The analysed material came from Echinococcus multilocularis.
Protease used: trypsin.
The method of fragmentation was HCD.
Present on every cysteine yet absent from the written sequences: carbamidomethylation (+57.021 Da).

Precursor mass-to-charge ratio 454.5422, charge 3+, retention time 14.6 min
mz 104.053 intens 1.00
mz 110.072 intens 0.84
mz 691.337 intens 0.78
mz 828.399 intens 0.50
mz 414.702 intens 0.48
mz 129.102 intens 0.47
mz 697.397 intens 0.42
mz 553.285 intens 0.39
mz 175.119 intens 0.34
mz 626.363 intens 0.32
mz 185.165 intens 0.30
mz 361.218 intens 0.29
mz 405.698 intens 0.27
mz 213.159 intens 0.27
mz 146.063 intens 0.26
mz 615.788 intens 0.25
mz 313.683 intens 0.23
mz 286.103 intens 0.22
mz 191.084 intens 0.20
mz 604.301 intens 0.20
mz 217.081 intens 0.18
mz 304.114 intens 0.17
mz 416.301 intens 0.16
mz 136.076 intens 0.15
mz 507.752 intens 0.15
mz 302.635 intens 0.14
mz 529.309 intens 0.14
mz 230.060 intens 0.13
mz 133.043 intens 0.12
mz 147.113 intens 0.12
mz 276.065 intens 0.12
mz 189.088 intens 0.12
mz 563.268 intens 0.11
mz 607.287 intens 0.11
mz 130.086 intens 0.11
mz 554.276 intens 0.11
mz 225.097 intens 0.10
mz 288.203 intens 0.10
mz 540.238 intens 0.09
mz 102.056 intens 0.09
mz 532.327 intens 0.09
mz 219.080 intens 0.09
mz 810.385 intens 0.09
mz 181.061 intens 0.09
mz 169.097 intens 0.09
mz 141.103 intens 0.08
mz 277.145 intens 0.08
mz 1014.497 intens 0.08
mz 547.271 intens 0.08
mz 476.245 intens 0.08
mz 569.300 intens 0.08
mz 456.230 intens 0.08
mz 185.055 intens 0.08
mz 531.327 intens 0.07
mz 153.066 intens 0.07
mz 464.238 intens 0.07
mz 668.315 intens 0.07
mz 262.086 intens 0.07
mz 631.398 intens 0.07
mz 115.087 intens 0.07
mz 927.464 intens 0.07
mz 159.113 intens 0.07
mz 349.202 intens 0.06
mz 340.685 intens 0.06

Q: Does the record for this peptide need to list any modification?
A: The answer is no.

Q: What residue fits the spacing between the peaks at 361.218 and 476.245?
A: The two peaks differ by 115.027; this matches aspartate (D), residue mass 115.027.

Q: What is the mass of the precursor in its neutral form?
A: Take the m/z, subtract 1.00728, multiply what remains by 3, and you get 1360.605 Da.

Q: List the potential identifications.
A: MSESVHSQDSVR (prob. 0.99)

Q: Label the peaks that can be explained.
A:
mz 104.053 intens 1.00 immonium M
mz 110.072 intens 0.84 immonium H
mz 691.337 intens 0.78 y6
mz 828.399 intens 0.50 y7
mz 414.702 intens 0.48 y7 2+
mz 129.102 intens 0.47 n/a
mz 697.397 intens 0.42 n/a
mz 553.285 intens 0.39 n/a
mz 175.119 intens 0.34 y1
mz 626.363 intens 0.32 n/a
mz 185.165 intens 0.30 n/a
mz 361.218 intens 0.29 y3
mz 405.698 intens 0.27 y7-H2O 2+
mz 213.159 intens 0.27 n/a
mz 146.063 intens 0.26 n/a
mz 615.788 intens 0.25 y11 2+
mz 313.683 intens 0.23 n/a
mz 286.103 intens 0.22 int SES-H2O
mz 191.084 intens 0.20 a2
mz 604.301 intens 0.20 y5
mz 217.081 intens 0.18 int SE
mz 304.114 intens 0.17 int SES
mz 416.301 intens 0.16 n/a
mz 136.076 intens 0.15 n/a
mz 507.752 intens 0.15 y9 2+
mz 302.635 intens 0.14 n/a
mz 529.309 intens 0.14 n/a
mz 230.060 intens 0.13 n/a
mz 133.043 intens 0.12 n/a
mz 147.113 intens 0.12 n/a
mz 276.065 intens 0.12 n/a
mz 189.088 intens 0.12 int SE-CO
mz 563.268 intens 0.11 y10-H2O 2+
mz 607.287 intens 0.11 n/a
mz 130.086 intens 0.11 n/a
mz 554.276 intens 0.11 n/a
mz 225.097 intens 0.10 int HS
mz 288.203 intens 0.10 n/a
mz 540.238 intens 0.09 n/a
mz 102.056 intens 0.09 immonium E
mz 532.327 intens 0.09 n/a
mz 219.080 intens 0.09 b2
mz 810.385 intens 0.09 y7-H2O
mz 181.061 intens 0.09 n/a
mz 169.097 intens 0.09 n/a
mz 141.103 intens 0.08 n/a
mz 277.145 intens 0.08 n/a
mz 1014.497 intens 0.08 y9
mz 547.271 intens 0.08 n/a
mz 476.245 intens 0.08 y4
mz 569.300 intens 0.08 n/a
mz 456.230 intens 0.08 n/a
mz 185.055 intens 0.08 n/a
mz 531.327 intens 0.07 n/a
mz 153.066 intens 0.07 n/a
mz 464.238 intens 0.07 y8 2+
mz 668.315 intens 0.07 n/a
mz 262.086 intens 0.07 n/a
mz 631.398 intens 0.07 n/a
mz 115.087 intens 0.07 n/a
mz 927.464 intens 0.07 y8
mz 159.113 intens 0.07 n/a
mz 349.202 intens 0.06 n/a
mz 340.685 intens 0.06 n/a

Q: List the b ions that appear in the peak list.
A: b2.

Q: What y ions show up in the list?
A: y1, y3, y4, y5, y6, y7, y8, y9 and y11.

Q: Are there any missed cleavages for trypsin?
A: It has none.